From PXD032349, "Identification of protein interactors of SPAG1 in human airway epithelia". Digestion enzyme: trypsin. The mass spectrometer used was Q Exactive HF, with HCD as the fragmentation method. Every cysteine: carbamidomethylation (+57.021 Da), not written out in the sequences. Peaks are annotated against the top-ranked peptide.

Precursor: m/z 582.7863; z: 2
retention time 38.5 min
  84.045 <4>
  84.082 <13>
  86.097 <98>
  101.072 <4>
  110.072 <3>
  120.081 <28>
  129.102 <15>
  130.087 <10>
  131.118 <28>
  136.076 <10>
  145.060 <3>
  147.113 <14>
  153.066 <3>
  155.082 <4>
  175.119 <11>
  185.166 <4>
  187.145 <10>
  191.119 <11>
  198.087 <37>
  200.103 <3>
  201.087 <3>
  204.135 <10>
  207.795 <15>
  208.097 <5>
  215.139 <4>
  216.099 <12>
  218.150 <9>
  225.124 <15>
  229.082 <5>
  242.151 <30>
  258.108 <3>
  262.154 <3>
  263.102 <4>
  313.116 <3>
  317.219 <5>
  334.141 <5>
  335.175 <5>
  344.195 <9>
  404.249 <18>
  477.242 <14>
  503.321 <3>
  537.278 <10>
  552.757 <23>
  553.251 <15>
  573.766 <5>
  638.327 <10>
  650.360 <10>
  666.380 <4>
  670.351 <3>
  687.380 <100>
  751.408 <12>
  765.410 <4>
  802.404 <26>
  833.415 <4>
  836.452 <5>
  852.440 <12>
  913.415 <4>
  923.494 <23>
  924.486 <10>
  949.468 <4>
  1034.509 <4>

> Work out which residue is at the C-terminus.
Arginine (R).

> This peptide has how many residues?
It has 11 residues.

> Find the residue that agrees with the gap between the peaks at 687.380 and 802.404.
Gap 115.024: aspartate (D), residue mass 115.027.

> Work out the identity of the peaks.
y1 +R at 175.119 | y2 +S at 262.154 | y4 +SQ at 477.242 | y6 +PL at 687.380 | y6(2+) at 344.195 | y7 +D at 802.404 | y8 +F at 949.468 | b2 +GS at 145.060 | b3 +A at 216.099 | y6-NH3 at 670.351 | b3-H2O at 198.087 | FD internal at 263.102 | AFD internal at 334.141 | immonium Q-NH3 at 84.045 | immonium L/I at 86.097 | immonium Q at 101.072 | immonium F at 120.081

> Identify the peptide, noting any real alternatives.
GSAFDPLSQSR, 99%

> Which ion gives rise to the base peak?
The signal at m/z 687.380 corresponds to y6, namely the last 6 residues (PLSQSR), charge 1+.

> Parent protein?
Intraflagellar transport protein 88 homolog (IFT88, Q13099), residues 110 to 120.